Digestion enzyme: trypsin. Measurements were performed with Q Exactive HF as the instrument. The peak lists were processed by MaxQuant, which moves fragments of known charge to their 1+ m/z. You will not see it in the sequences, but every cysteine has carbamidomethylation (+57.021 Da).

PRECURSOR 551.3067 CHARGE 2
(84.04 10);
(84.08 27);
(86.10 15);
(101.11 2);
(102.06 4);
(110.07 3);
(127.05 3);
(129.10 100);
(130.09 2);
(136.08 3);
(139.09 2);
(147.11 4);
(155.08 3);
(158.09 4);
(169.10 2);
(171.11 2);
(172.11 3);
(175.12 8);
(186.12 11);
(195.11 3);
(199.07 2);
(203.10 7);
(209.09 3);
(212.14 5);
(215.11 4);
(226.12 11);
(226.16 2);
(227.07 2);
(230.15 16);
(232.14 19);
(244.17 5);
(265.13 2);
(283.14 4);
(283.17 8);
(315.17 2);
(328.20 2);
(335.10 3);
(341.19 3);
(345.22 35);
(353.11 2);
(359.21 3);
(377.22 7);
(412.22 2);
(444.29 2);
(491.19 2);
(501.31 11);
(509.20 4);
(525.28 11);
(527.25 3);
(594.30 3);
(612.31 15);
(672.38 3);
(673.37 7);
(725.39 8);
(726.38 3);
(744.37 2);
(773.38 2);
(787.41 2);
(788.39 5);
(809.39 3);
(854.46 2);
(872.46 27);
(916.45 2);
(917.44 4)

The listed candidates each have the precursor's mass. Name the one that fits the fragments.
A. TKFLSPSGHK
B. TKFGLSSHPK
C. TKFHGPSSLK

A: TKFLSPSGHK. Ion matches (b and y): 8 for A, 6 for B and 5 for C.

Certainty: high, 99%
Identified fragments:
* 84.08 = imm. K-NH3
* 86.10 = imm. L/I
* 101.11 = imm. K
* 110.07 = imm. H
* 129.10 = y1-H2O+
* 130.09 = y1-NH3+
* 147.11 = y1+
* 212.14 = b2-H2O+
* 230.15 = b2+
* 341.19 = y3+
* 359.21 = b3-H2O+
* 377.22 = b3+
* 525.28 = y5+
* 594.30 = y6-H2O+
* 612.31 = y6+
* 725.39 = y7+
* 854.46 = y8-H2O+
* 872.46 = y8+